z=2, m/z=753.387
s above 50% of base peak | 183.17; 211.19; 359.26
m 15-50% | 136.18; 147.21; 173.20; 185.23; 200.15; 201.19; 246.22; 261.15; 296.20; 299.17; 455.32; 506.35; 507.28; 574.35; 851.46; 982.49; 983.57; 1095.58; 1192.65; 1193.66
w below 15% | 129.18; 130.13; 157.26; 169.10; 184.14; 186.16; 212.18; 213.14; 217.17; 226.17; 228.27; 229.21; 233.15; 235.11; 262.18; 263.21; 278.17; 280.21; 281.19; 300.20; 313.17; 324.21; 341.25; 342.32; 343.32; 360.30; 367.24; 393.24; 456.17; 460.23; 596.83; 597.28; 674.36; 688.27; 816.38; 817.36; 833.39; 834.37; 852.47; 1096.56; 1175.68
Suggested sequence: LSLPLMYNNTPDK
How sure: very high
Other contenders: none in contention
PTMs: none
Chemical formula: C67H108N16O21S
Intensity explained: 54%
Source protein: 3-hydroxyacyl-CoA dehydrogenase type-2 (725274, A0A7M7G1R7)
Position in protein: 124-136
Protein's organism: Apis mellifera
Precursor neutral mass: 1504.759 Da
Order not fixed by the main ion series: L1-S2, Y7-N8
Annotation: 129.18 -> y1-H2O+ | 136.18 -> Y immonium | 147.21 -> y1+ | 173.20 -> a2+ | 183.17 -> b2-H2O+ | 201.19 -> b2+ | 262.18 -> y2+ | 296.20 -> b3-H2O+ | 341.25 -> y3-H2O+ | 359.26 -> y3+ | 360.30 -> y3+ iso1 | 393.24 -> b4-H2O+ | 460.23 -> y4+ | 506.35 -> b5-H2O+ | 574.35 -> y5+ | 596.83 -> y10++ | 833.39 -> y7-H2O+ | 851.46 -> y7+ | 852.47 -> y7+ iso1 | 982.49 -> y8+ | 983.57 -> y8+ iso1 | 1095.58 -> y9+ | 1096.56 -> y9+ iso1 | 1192.65 -> y10+ | 1193.66 -> y10+ iso1

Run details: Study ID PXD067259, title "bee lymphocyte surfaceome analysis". Organism(s): Apis mellifera. The sample: material: hemocytes; extract: cell-surface tryptic shaving peptides. Proteolysis was carried out with trypsin. MS2 spectra: HCD, acquired on Orbitrap Exploris 240. Expect fragment mass errors of up to 0.5 m/z.